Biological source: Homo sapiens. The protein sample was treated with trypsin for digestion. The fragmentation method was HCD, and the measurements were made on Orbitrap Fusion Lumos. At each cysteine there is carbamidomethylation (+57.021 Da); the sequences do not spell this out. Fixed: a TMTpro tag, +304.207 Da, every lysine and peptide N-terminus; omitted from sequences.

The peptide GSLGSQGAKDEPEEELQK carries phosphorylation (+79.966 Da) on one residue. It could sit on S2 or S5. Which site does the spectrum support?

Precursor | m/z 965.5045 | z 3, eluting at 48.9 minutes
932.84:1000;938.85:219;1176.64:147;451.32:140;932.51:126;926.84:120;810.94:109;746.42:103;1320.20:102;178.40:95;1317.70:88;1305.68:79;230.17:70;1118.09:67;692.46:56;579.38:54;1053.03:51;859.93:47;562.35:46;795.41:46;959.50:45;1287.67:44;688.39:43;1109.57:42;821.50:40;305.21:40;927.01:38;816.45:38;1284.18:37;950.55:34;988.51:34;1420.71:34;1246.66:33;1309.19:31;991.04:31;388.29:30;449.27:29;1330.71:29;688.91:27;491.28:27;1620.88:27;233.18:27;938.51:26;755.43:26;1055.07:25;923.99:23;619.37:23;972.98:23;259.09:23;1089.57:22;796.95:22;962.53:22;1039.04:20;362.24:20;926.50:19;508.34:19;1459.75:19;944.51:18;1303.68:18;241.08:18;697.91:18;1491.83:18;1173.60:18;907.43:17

It sits on S5: GSLGS(+79.97)QGAKDEPEEELQK. b(2) at 449.27 and b(4) at 619.37 can be explained by S5 but not by S2.

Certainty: confident
Interpreted peaks: EE-H2O internal 241.08, EE internal 259.09, intact tag 305.21, b(1) 362.24, b(2) 449.27, y(1) 451.32, b(3) 562.35, y(2) 579.38, b(4) 619.37, b(5)-H3PO4 688.39, b(9)-H3PO4(2+) 688.91, y(3) 692.46, b(10)-H3PO4(2+) 746.42, b(10)(2+) 795.41, b(11)-H3PO4(2+) 810.94, b(6)-H3PO4 816.45, y(4) 821.50, b(11)(2+) 859.93, b(13)-H3PO4(2+) 923.99, y(10)(2+) 927.01, precursor-H3PO4(3+) 932.84, b(8)-H3PO4 944.51, y(5) 950.55, precursor-H2O(3+) 959.50, y(11)(2+) 962.53, b(13)(2+) 972.98, b(14)-H3PO4(2+) 988.51, y(12)(2+) 991.04, b(15)-H3PO4(2+) 1053.03, y(13)(2+) 1055.07, y(14)-H3PO4(2+) 1089.57, b(16)-H3PO4(2+) 1109.57, y(15)-H3PO4(2+) 1118.09, b(17)-H3PO4(2+) 1173.60, y(7) 1176.64, y(8)-H2O 1287.67, y(8) 1305.68, y(9) 1420.71, b(10)-H3PO4 1491.83, b(11)-H3PO4 1620.88